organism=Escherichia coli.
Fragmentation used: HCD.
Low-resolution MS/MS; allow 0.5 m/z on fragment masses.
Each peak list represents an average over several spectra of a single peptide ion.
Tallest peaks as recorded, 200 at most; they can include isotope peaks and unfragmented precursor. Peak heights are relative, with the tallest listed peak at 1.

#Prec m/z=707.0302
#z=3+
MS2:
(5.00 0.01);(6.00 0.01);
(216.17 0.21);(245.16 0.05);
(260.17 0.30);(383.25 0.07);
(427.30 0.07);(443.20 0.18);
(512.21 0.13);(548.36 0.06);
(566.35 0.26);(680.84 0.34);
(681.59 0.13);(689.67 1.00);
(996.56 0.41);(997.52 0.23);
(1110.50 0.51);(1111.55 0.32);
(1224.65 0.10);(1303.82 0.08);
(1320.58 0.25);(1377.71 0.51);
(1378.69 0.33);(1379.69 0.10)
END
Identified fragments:
ion	m/z
y5	566.35
y8	996.56
y9	1110.50
y11	1320.58
y12	1377.71
y12(2+)	689.67
y5-H2O	548.36
y11-NH3	1303.82
b6-H2O	512.21
a3	216.17
y12-H2O(2+) or y12-NH3(2+)	680.84
y8 13C	997.52
y9 13C	1111.55
y12 13C	1378.69
Possible sequences:
  AN[Deamidated]GANTVIGPLNWDEKGDL[Label:13C(6)]K 50%
  ANGANTVIGPLN[Deamidated]WDEKGDL[Label:13C(6)]K 35%
  ANGAN[Deamidated]TVIGPLNWDEKGDL[Label:13C(6)]K 5%
The doubt is over which residue is modified.
Taxon: Escherichia coli